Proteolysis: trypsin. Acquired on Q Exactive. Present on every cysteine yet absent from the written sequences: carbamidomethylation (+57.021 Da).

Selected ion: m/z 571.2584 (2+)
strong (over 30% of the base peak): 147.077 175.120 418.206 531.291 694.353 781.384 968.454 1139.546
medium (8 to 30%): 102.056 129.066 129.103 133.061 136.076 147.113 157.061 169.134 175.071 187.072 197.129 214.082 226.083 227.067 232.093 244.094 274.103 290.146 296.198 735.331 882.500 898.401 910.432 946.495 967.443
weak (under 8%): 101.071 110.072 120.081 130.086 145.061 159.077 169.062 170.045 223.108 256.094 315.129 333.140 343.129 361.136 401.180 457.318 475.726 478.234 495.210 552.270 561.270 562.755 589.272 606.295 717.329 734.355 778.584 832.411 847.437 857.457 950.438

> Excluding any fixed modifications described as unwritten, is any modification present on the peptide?
None.

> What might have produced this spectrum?
* SSGESYLQDR - 0.99

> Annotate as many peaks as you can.
175.120 is y1, 290.146 is y2, 418.206 is y3, 531.291 is y4, 694.353 is y5, 781.384 is y6, 910.432 is y7, 967.443 is y8, 175.071 is b2, 232.093 is b3, 361.136 is b4, 401.180 is y3-NH3, 157.061 is b2-H2O, 214.082 is b3-H2O, 343.129 is b4-H2O, 147.077 is a2, 333.140 is a4, 562.755 is p-NH3++, 145.061 is int(SG), 159.077 is int(GE-CO), 169.062 is int(GE-H2O), 187.072 is int(GE), 256.094 is int(SGE-H2O), 274.103 is int(SGE), 101.071 is imm(Q), 102.056 is imm(E), 136.076 is imm(Y)
Further peaks fit a co-eluting peptide: DQYEQMAEK (2+, m/z 571.25): 147.113 is y1, 244.094 is b2, 478.234 is y4, 606.295 is y5, 735.331 is y6, 898.401 is y7